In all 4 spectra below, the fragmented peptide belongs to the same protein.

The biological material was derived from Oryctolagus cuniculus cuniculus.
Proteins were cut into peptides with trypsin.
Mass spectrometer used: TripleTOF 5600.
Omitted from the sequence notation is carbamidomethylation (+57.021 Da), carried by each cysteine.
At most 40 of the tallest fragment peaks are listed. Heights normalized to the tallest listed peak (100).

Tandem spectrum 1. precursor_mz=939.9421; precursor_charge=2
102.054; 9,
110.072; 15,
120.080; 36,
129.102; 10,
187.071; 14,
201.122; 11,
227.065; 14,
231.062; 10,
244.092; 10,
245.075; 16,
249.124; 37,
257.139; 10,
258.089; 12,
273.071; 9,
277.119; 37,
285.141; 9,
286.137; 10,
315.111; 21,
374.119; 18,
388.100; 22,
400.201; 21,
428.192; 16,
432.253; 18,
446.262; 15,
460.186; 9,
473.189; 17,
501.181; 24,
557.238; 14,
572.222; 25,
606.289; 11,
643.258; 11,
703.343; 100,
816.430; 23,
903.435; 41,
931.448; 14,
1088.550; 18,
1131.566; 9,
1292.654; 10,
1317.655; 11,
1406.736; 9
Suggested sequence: FEVGEGESLDLPCGLEK, firm
Peak identities: y6 (703.343), b2 (277.119), a2 (249.124), Imm-F (120.080), y7 (816.430), internal-PCG (315.111), y4 (446.262), y8 (931.448), internal-PCGLE (557.238), y5 (606.289), y12 (1317.655), internal-GEG (244.092), y1-H2O (129.102), Imm-E (102.054), internal-CGLE (460.186), y10 (1131.566)

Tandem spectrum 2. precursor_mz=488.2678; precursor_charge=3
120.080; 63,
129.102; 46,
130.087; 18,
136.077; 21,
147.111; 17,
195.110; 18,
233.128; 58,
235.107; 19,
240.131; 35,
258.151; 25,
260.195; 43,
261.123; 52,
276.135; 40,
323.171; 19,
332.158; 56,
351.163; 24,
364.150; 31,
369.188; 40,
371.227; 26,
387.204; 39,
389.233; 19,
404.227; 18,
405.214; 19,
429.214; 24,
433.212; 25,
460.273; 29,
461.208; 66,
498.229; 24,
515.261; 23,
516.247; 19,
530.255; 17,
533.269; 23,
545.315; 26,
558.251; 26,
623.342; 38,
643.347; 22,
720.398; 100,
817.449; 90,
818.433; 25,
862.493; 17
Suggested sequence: EKFQIPPYAELK, firm
Peak identities: y6 (720.398), y7 (817.449), Imm-F (120.080), internal-PY-CO (233.128), internal-PYA (332.158), internal-PY (261.123), y1-H2O (129.102), y2 (260.195), internal-FQ (276.135), b3-H2O (387.204), y5 (623.342), b2-H2O (240.131), internal-YAE (364.150), y4 (460.273), internal-PPYAE (558.251), y3-H2O (371.227), internal-PPYA (429.214), b4-H2O (515.261), b4 (533.269), Imm-Y (136.077), internal-YA (235.107), y3 (389.233), b3 (405.214), b4-NH3 (516.247), internal-PP (195.110), internal-KFQ (404.227), y1-NH3 (130.087), y1 (147.111)

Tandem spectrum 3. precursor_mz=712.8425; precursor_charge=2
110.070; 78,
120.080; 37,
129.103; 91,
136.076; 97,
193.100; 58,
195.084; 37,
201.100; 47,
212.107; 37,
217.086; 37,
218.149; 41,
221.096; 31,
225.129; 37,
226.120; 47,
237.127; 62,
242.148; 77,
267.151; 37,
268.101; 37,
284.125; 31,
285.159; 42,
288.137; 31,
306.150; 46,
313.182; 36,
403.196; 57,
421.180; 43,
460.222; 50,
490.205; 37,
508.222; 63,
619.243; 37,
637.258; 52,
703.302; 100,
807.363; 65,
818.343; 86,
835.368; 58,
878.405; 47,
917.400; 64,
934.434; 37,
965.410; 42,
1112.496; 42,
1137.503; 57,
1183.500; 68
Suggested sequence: LQAFSAAVESCNK, firm
Peak identities: y1-H2O (129.103), b2 (242.148), y7 (807.363), y4 (508.222), y5 (637.258), y8 (878.405), y3 (421.180), y10 (1112.496), y5-H2O (619.243), Imm-F (120.080), y4-H2O (490.205), b3 (313.182)

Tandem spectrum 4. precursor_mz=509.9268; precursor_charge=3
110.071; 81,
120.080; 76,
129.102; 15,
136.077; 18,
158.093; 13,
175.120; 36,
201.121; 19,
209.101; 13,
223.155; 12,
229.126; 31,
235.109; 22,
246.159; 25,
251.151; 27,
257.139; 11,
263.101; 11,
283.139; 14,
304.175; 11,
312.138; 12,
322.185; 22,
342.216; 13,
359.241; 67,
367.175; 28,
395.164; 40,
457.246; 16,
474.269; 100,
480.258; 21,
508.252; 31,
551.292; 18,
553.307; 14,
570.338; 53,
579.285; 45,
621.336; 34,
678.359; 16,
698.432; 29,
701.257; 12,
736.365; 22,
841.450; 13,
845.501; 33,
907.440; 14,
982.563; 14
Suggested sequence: GEAHLAVNDFDLAR, good
Peak identities: y4 (474.269), Imm-H (110.071), Imm-F (120.080), y3 (359.241), b6 (579.285), b4 (395.164), y1 (175.120), y5 (621.336), y2-NH3 (229.126), b5 (508.252), a4 (367.175), internal-HL (251.151), y2 (246.159), y6 (736.365), internal-AHL (322.185), internal-DF-CO (235.109), a5 (480.258), a6 (551.292), y4-NH3 (457.246), b7 (678.359), b9 (907.440), y1-NH3 (158.093), y3-NH3 (342.216), internal-HL-CO (223.155), internal-DF (263.101)

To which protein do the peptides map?
Peptidyl-prolyl cis-trans isomerase FKBP4 (FKBP4, P27124).

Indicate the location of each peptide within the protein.
FEVGEGESLDLPCGLEK (190-206), EKFQIPPYAELK (233-244), LQAFSAAVESCNK (332-344), GEAHLAVNDFDLAR (360-373).

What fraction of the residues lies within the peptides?
A total of 56 of 458 residues (12%).